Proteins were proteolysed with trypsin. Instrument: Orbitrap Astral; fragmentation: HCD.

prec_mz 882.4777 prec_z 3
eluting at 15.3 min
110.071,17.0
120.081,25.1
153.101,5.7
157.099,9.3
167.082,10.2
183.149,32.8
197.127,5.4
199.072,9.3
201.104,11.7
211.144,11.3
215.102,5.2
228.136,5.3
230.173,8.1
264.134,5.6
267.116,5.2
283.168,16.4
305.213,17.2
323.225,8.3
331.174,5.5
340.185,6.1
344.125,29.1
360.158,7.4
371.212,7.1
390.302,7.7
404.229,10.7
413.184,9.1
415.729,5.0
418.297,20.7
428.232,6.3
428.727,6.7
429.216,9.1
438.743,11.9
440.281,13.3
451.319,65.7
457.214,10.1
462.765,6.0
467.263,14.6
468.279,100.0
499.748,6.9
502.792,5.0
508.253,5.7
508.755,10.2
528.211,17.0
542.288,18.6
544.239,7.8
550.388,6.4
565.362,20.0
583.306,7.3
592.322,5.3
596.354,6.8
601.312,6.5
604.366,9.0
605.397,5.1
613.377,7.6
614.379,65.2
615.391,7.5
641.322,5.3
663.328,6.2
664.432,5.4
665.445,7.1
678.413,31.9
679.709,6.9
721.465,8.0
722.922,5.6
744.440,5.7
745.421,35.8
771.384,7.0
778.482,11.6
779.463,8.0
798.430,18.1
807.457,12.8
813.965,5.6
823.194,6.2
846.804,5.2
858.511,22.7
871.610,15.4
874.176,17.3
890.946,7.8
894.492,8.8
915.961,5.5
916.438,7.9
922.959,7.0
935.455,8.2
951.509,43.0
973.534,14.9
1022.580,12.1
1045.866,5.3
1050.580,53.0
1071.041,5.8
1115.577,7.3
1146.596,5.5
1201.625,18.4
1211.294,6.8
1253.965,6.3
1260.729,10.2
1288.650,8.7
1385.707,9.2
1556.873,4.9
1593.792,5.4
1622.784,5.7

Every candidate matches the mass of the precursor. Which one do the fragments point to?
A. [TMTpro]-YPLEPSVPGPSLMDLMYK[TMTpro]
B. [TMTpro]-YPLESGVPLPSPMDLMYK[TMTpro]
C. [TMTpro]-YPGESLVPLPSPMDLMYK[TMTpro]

Candidate B.

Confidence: 99%
Explained peaks:
m/z 451.319: y1+
m/z 614.379: y2+
m/z 745.421: y3+
m/z 858.511: y4+
m/z 973.534: y5+
m/z 1201.625: y7+
m/z 601.312: y7++
m/z 1288.650: y8+
m/z 1385.707: y9+
m/z 798.430: y11++
m/z 468.279: b1+
m/z 678.413: b3+
m/z 807.457: b4+
m/z 894.492: b5+
m/z 951.509: b6+
m/z 1050.580: b7+
m/z 1260.729: b9+
m/z 592.322: y7-H2O++
m/z 440.281: a1+
m/z 779.463: a4+
m/z 1022.580: a7+
m/z 157.099: int GV
m/z 183.149: int PL-CO
m/z 197.127: int VP
m/z 211.144: int PL
m/z 340.185: int PLE
m/z 344.125: int PMD
m/z 360.158: int MDL
m/z 413.184: int PSPM
m/z 457.214: int PMDL
m/z 528.211: int PSPMD
m/z 583.306: int PLESGV
m/z 305.213: whole tag